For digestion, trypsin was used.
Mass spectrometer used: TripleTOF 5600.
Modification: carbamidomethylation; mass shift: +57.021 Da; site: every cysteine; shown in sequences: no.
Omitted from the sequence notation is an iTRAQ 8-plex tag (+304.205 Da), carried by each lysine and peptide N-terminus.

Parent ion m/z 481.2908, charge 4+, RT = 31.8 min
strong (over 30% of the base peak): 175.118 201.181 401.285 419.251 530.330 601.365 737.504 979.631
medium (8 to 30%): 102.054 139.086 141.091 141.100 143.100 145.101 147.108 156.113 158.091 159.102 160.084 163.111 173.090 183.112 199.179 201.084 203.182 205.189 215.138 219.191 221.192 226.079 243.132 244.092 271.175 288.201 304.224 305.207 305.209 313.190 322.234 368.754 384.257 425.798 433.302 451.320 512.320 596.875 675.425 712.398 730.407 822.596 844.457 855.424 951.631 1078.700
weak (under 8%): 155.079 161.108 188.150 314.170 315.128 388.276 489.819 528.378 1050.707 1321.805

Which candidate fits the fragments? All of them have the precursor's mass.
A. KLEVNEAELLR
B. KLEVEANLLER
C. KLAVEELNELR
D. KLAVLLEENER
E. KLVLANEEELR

A.

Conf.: almost certain, 99%
Fragment assignments: 102.054 [imm E], 158.091 [y1-NH3], 175.118 [y1], 215.138 [internal-LE-CO], 226.079 [internal-NE-H2O], 243.132 [internal-LE], 244.092 [internal-NE], 271.175 [y2-NH3], 288.201 [y2], 305.209 [cleaved tag], 314.170 [internal-AEL], 315.128 [internal-NEA], 384.257 [y3-NH3], 401.285 [y3], 425.798 [b2 2+], 512.320 [y4-H2O], 530.330 [y4], 596.875 [b5 2+], 601.365 [y5], 712.398 [y6-H2O], 730.407 [y6], 737.504 [b1], 822.596 [a2], 844.457 [y7], 951.631 [a3], 979.631 [b3], 1050.707 [a4], 1078.700 [b4], 1321.805 [b6]